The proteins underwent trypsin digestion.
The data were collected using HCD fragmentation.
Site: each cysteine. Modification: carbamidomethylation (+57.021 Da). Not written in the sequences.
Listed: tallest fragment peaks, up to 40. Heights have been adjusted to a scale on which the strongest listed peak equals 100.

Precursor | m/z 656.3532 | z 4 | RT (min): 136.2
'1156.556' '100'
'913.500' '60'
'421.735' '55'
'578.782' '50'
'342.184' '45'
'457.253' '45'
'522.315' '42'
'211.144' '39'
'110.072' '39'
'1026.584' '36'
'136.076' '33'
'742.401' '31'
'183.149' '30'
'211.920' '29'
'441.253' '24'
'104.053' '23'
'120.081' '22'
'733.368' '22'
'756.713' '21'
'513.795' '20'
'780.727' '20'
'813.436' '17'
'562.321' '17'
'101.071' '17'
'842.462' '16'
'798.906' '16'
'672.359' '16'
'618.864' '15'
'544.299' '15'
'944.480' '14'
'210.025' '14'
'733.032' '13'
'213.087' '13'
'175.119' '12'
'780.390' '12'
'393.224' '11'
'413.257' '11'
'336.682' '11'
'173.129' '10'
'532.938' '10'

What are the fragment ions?
175.119 -> y1; 522.315 -> y4; 742.401 -> y6; 813.436 -> y7; 944.480 -> y8; 1156.556 -> y10; 578.782 -> y10^2+; 798.906 -> y14^2+; 532.938 -> y14^3+; 544.299 -> b4; 672.359 -> b5; 336.682 -> b5^2+; 393.224 -> b6^2+; 842.462 -> b7; 421.735 -> b7^2+; 913.500 -> b8; 457.253 -> b8^2+; 1026.584 -> b9; 513.795 -> b9^2+; 562.321 -> b10^2+; 618.864 -> b11^2+; 183.149 -> internal LP-CO; 211.144 -> internal LP; 213.087 -> internal PD; 342.184 -> internal PLM; 441.253 -> internal PLMV; 101.071 -> imm Q; 104.053 -> imm M; 110.072 -> imm H; 136.076 -> imm Y

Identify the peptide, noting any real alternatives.
(+43.01)-LHHLQLGALPLMVPDMAGYPHIR [99%]